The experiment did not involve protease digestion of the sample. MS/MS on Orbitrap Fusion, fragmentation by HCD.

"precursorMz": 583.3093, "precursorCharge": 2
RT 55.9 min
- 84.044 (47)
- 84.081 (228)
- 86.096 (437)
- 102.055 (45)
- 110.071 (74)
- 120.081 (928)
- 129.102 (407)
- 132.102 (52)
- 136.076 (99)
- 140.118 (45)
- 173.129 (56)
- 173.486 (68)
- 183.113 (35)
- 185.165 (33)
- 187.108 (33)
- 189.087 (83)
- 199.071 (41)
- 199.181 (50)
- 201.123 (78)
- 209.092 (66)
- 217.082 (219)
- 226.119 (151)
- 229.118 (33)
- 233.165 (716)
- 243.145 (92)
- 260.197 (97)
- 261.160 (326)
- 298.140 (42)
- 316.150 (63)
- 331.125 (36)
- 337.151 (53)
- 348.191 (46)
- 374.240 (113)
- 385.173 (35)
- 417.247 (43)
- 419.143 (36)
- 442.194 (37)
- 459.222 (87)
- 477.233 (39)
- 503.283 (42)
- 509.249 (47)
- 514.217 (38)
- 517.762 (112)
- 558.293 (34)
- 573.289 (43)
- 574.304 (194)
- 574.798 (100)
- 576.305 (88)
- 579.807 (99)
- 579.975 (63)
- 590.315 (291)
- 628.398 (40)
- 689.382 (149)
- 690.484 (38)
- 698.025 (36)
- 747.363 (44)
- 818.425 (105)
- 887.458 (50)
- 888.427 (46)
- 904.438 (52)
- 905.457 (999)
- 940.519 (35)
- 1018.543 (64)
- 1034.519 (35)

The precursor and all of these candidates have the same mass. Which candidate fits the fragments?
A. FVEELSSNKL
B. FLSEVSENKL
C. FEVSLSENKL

Pick B, FLSEVSENKL. b and y ions that find a matching peak: 6 for A, 15 for B and 9 for C.

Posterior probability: 99%
Annotation: Imm-E-H2O (84.044) | Imm-K-NH3 (84.081) | Imm-L/I (86.096) | Imm-E (102.055) | Imm-F (120.081) | y1 (132.102) | int LS-CO (173.129) | int LS-H2O (183.113) | int VS (187.108) | int SE-CO (189.087) | int SE-H2O (199.071) | int LS (201.123) | int SE (217.082) | int EV (229.118) | a2 (233.165) | int NK (243.145) | y2 (260.197) | b2 (261.160) | int SEV-H2O (298.140) | int SEV (316.150) | int SEN (331.125) | b3 (348.191) | y3 (374.240) | b4-H2O (459.222) | b4 (477.233) | y4 (503.283) | b9-NH3++ (509.249) | b9++ (517.762) | b5-H2O (558.293) | y5-NH3 (573.289) | precursor-H2O++ (574.304) | precursor-NH3++ (574.798) | b5 (576.305) | y5 (590.315) | y6 (689.382) | y7 (818.425) | y8 (905.457) | y9 (1018.543) | b9 (1034.519)